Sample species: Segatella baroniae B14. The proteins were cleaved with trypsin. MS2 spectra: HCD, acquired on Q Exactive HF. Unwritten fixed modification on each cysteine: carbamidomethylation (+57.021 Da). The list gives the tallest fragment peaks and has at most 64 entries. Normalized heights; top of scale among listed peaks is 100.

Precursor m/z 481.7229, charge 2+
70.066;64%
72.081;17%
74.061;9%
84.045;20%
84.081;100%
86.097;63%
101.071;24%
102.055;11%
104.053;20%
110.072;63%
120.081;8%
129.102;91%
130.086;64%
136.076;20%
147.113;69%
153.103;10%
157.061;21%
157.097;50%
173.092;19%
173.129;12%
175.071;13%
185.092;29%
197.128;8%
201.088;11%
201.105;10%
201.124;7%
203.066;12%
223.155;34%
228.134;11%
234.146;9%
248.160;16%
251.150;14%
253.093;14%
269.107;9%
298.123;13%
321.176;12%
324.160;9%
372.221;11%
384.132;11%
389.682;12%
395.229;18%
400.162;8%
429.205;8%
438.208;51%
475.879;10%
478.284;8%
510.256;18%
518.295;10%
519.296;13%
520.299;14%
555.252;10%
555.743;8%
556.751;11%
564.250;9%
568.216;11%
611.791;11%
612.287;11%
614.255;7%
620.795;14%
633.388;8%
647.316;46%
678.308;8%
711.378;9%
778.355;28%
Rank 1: SPMHDFTK
Conf.: 99%
Calculated monoisotopic mass: 961.4328 Da | Share of listed intensity explained: 61% | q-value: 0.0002 | From protein: Putative Myo-inositol-1-phosphate synthase (PBR_0468, D8DUI8) | Residues: 396-403 | Protein's organism: Segatella baroniae | Measured neutral mass: 961.431 Da | Stretches of unproven order: none
Ion assignments: K-NH3 immonium (84.081); y1-H2O (129.102); y1 (147.113); y1-NH3 (130.086); P immonium (70.066); H immonium (110.072); y7++ (438.208); a2 (157.097); y5 (647.316); b2 (185.092); y6 (778.355); M immonium (104.053); y4 (510.256); y3 (395.229); y2 (248.160); internal-HD (253.093); b3-H2O (298.123); y6++ (389.682); internal-MHD (384.132); b5 (568.216); y5++ (324.160); internal-MH (269.107); T immonium (74.061); y7-H2O++ (429.205); F immonium (120.081); internal-HDF (400.162)